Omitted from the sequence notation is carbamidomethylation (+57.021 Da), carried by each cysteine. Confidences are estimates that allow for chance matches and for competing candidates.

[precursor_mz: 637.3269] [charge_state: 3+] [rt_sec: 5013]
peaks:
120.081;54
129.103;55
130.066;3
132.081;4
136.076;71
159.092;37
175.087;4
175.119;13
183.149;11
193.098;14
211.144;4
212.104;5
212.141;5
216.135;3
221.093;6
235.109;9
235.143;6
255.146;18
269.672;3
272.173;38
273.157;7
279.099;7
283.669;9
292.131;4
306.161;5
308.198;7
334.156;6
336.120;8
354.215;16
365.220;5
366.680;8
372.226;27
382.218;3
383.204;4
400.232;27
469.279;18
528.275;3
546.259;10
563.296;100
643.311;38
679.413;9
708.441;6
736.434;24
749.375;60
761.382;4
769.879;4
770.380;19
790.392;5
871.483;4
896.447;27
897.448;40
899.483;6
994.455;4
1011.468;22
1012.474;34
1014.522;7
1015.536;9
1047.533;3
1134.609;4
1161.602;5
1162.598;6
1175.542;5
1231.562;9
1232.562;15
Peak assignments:
ion	m/z
imm(F)	120.081
imm(Y)	136.076
imm(W)	159.092
y1	175.119
PL-CO internal	183.149
GY-CO internal	193.098
PL internal	211.144
SK internal	216.135
GY internal	221.093
b5 2+	235.143
b3-H2O	255.146
y2	272.173
b3	273.157
YD internal	279.099
b6 2+	283.669
YQ internal	292.131
FW-CO internal	306.161
PPL internal	308.198
FW internal	334.156
GYD internal	336.120
b4-H2O	354.215
PPLG internal	365.220
y5-NH3 2+	366.680
b4	372.226
y3-NH3	383.204
y3	400.232
b5	469.279
PLGYD internal	546.259
y4	563.296
PPLGYD internal	643.311
b7	679.413
a8	708.441
b8	736.434
y5	749.375
y12 2+	769.879
y6	896.447
y7-NH3	994.455
y7	1011.468
b10	1014.522
b11	1161.602
b11 isotope	1162.598
y9	1231.562
Ranked matches:
* GSKVPPLGYDFWYQPR (prob. 0.99)
Mods: none
Theoretical neutral mass: 1908.9523 Da
Share of listed intensity explained: 76%
Backbone bonds with an ion: 13 of 15
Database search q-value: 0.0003
Source protein: Methanethiol oxidase (LOC110081523, A0A6J0TZM2)
Organism: Pogona vitticeps
Neutral mass: 1908.959 Da
Order not fixed by the main ion series: G1-K3

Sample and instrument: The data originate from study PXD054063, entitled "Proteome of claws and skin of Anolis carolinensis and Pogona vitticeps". Organisms in this study: Anolis carolinensis and Pogona vitticeps. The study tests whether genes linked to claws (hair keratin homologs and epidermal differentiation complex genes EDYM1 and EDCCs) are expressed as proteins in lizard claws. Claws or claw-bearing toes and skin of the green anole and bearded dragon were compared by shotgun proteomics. Sample details: material: back skin. The digest was prepared with trypsin. Instrument and fragmentation method: Orbitrap Exploris 480, HCD.